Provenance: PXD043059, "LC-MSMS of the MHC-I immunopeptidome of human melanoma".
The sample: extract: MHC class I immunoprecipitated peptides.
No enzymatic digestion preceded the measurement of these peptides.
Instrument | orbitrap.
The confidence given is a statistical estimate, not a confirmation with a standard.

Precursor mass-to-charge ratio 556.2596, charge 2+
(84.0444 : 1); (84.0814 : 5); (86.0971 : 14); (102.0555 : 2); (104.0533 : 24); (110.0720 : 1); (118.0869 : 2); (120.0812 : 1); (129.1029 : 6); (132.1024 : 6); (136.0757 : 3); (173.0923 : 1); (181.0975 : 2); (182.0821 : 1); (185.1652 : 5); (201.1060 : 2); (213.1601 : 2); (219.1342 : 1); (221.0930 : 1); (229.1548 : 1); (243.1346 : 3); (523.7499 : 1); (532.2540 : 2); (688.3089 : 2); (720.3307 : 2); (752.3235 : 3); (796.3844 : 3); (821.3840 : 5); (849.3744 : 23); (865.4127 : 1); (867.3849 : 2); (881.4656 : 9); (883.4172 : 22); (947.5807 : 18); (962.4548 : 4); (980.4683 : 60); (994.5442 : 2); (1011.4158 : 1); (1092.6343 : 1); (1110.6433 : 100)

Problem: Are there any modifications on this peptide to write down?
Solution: No, none.

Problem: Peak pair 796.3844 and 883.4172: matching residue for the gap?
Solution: Subtraction gives 87.0328, which matches the residue mass of serine (S) (87.0320).

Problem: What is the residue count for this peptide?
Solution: Number of residues: 9.

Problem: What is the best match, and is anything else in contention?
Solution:
1) MPSTRDYEI | secure

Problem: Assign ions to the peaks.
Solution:
- y8, 980.4683
- M immonium, 104.0533
- y7, 883.4172
- L/I immonium, 86.0971
- y1, 132.1024
- y8-H2O, 962.4548
- y6, 796.3844
- Y immonium, 136.0757
- y2-H2O, 243.1346
- E immonium, 102.0555
- a2, 201.1060
- b6, 688.3089
- int. PSTRDY, 720.3307
- E-H2O immonium, 84.0444
- y7-H2O, 865.4127

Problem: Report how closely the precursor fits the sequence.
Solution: Theoretical m/z = 556.2581, thus error = +2.8 ppm.

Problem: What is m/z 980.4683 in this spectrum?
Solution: m/z 980.4683: y8, the last 8 residues (PSTRDYEI), charge 1+.

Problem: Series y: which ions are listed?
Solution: y1, y6, y7 and y8.